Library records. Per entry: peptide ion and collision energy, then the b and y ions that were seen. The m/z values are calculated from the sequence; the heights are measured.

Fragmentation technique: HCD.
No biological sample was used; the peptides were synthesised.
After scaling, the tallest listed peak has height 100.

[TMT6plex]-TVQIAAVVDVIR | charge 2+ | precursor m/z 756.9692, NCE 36
[175.119, 55] y1
[288.203, 8] y2
[331.218, 51] b1
[387.271, 100] y3
[430.286, 38] b2
[502.298, 8] y4
[558.345, 61] b3
[601.367, 6] y5
[671.429, 33] b4
[700.435, 7] y6
[742.466, 35] b5
[771.472, 16] y7
[813.503, 49] b6
[842.509, 44] y8
[912.572, 31] b7
[955.594, 30] y9
[1011.640, 10] b8
[1083.652, 36] y10
[1126.667, 47] b9
[1182.720, 37] y11
[1225.735, 9] b10
[1338.819, 8] b11

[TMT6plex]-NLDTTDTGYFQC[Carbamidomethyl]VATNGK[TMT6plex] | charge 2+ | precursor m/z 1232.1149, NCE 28
[344.213, 18] b1
[376.276, 10] y1
[433.297, 40] y2
[457.297, 26] b2
[547.340, 27] y3
[572.324, 88] b3
[648.388, 37] y4
[673.372, 17] b4
[719.425, 54] y5
[774.419, 13] b5
[818.493, 17] y6
[889.446, 100] b6
[978.524, 28] y7
[990.494, 15] b7
[1047.516, 8] b8
[1106.583, 17] y8
[1210.579, 47] b9
[1253.651, 21] y9
[1357.647, 16] b10
[1416.714, 9] y10
[1473.736, 23] y11
[1574.783, 49] y12
[1744.805, 10] b13

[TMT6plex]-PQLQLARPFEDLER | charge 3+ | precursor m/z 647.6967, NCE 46
[175.119, 100] y1
[304.162, 5] y2
[417.246, 50] y3
[455.282, 43] b2
[518.827, 4] b7++
[532.273, 10] y4
[568.366, 21] b3
[661.315, 4] y5
[696.424, 22] b4
[705.409, 2] b10++
[762.922, 12] b11++
[808.384, 4] y6
[809.508, 5] b5
[880.545, 3] b6
[905.436, 16] y7

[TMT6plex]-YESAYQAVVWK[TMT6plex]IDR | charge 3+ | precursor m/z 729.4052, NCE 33
[175.119, 100] y1
[290.146, 4] y2
[380.748, 3] y4++
[393.234, 11] b1
[403.230, 6] y3
[473.787, 8] y5++
[522.276, 22] b2
[523.321, 11] y6++
[572.856, 9] y7++
[608.374, 5] y8++
[609.308, 6] b3
[672.404, 6] y9++
[680.345, 39] b4
[753.935, 5] y10++
[760.488, 7] y4
[832.970, 12] y12++
[843.409, 17] b5
[892.493, 7] b11++
[897.491, 11] y13++
[946.567, 12] y5
[949.035, 2] b12++
[971.467, 7] b6
[1006.548, 46] b13++
[1042.504, 12] b7
[1045.636, 11] y6
[1141.573, 5] b8
[1144.704, 4] y7
[1215.741, 5] y8
[1240.641, 2] b9
[1343.800, 1] y9

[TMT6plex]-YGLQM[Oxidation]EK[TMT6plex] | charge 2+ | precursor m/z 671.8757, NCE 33
[376.276, 83] y1
[393.234, 100] b1
[450.255, 33] b2
[505.318, 33] y2
[563.339, 50] b3
[691.398, 33] b4
[950.518, 17] y6

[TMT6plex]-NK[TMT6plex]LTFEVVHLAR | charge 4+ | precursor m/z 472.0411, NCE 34
[175.119, 11] y1
[246.156, 13] y2
[248.653, 49] y4++
[298.187, 10] y5++
[347.722, 3] y6++
[351.239, 8] b2++
[359.240, 35] y3
[407.781, 9] b3++
[458.305, 30] b4++
[496.299, 52] y4
[509.641, 2] b9+++
[531.839, 27] b5++
[595.367, 16] y5
[596.361, 100] b6++
[645.895, 38] b7++
[694.436, 3] y6
[695.429, 12] b8++
[823.478, 2] y7
[970.547, 1] y8

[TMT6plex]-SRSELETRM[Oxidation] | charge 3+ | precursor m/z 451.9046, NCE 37
[166.053, 14] y1
[237.155, 22] b2++
[280.671, 7] b3++
[317.202, 7] b1
[322.154, 2] y2
[345.193, 47] b4++
[401.735, 23] b5++
[423.202, 13] y3
[466.256, 100] b6++
[473.303, 2] b2
[516.780, 45] b7++
[552.245, 13] y4
[560.335, 3] b3
[594.830, 9] b8++
[665.329, 7] y5
[689.378, 5] b4
[802.462, 3] b5
[931.505, 7] b6
[1032.552, 4] b7

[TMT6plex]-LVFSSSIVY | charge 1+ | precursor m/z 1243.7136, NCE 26
[343.254, 10] b1
[442.323, 16] b2
[589.391, 18] b3
[676.423, 16] b4
[763.455, 15] b5
[850.487, 36] b6
[963.571, 69] b7
[1062.640, 100] b8

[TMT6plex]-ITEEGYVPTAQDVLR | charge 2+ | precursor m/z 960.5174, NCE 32
[175.119, 32] y1
[288.203, 5] y2
[343.254, 66] b1
[387.271, 54] y3
[444.302, 19] b2
[502.298, 5] y4
[573.345, 27] b3
[630.357, 5] y5
[701.394, 7] y6
[702.387, 35] b4
[759.409, 21] b5
[802.442, 3] y7
[899.495, 77] y8
[922.472, 63] b6
[998.563, 20] y9
[1021.540, 100] b7
[1161.626, 11] y10
[1218.648, 39] y11
[1219.641, 19] b9
[1290.678, 3] b10
[1347.690, 23] y12
[1418.736, 3] b11
[1476.733, 13] y13
[1533.763, 18] b12
[1577.781, 51] y14
[1632.832, 3] b13
[1745.916, 7] b14

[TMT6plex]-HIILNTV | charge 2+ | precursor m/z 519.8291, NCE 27
[110.071, 1] H immonium
[118.086, 4] y1
[219.134, 49] y2
[333.177, 12] y3
[353.744, 38] b4++
[367.229, 16] b1
[410.766, 90] b5++
[446.261, 5] y4
[461.290, 73] b6++
[480.313, 44] b2
[559.345, 2] y5
[593.397, 100] b3
[672.429, 1] y6
[706.481, 81] b4
[820.524, 46] b5
[921.572, 5] b6

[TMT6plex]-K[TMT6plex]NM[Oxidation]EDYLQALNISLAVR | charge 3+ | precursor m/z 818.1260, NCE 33
[175.119, 41] y1
[274.187, 5] y2
[294.218, 5] b1++
[345.224, 9] y3
[351.239, 9] b2++
[424.757, 5] b3++
[443.279, 5] y8++
[458.309, 9] y4
[478.798, 5] y9++
[489.278, 14] b4++
[545.341, 41] y5
[546.792, 100] b5++
[587.428, 5] b1
[628.323, 55] b6++
[658.425, 23] y6
[684.865, 45] b7++
[748.895, 68] b8++
[772.468, 59] y7
[784.413, 55] b9++
[840.955, 23] b10++
[885.552, 59] y8
[897.977, 23] b11++
[954.519, 5] b12++
[956.589, 77] y9
[1084.647, 64] y10
[1139.630, 5] b16++
[1197.731, 23] y11
[1360.795, 36] y12
[1475.822, 5] y13

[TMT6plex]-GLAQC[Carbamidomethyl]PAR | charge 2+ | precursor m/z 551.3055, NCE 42
[175.119, 100] y1
[287.192, 27] b1
[343.209, 31] y3
[400.276, 53] b2
[471.313, 77] b3
[503.239, 12] y4
[599.371, 93] b4
[631.298, 16] y5
[702.335, 18] y6
[759.402, 50] b5
[815.419, 18] y7